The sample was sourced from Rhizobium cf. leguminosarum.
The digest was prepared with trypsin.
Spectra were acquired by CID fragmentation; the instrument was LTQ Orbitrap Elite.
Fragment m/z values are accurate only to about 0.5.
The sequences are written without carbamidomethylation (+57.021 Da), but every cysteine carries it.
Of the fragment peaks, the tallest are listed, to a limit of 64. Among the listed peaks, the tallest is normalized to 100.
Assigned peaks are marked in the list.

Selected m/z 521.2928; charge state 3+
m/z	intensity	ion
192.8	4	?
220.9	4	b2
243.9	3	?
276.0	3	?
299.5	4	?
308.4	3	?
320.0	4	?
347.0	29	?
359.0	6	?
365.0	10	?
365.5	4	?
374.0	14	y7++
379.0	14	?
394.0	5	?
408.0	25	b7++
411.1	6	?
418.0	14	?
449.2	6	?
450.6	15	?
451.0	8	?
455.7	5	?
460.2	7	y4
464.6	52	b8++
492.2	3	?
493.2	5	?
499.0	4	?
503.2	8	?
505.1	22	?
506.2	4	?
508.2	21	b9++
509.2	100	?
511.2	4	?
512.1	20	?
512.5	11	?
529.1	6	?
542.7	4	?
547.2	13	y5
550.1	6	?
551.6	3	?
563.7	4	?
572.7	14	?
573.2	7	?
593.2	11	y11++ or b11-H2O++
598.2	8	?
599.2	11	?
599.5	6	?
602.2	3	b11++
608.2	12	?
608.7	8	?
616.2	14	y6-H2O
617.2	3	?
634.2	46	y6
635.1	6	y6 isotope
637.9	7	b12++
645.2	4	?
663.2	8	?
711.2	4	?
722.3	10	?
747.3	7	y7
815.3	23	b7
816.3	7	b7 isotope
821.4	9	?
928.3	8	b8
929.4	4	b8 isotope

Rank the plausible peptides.
1. GYRPDLLISSTALR: 0.99

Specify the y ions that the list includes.
y4, y5, y6 and y7.

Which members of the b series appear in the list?
b2, b7, b8, b9, b11 and b12.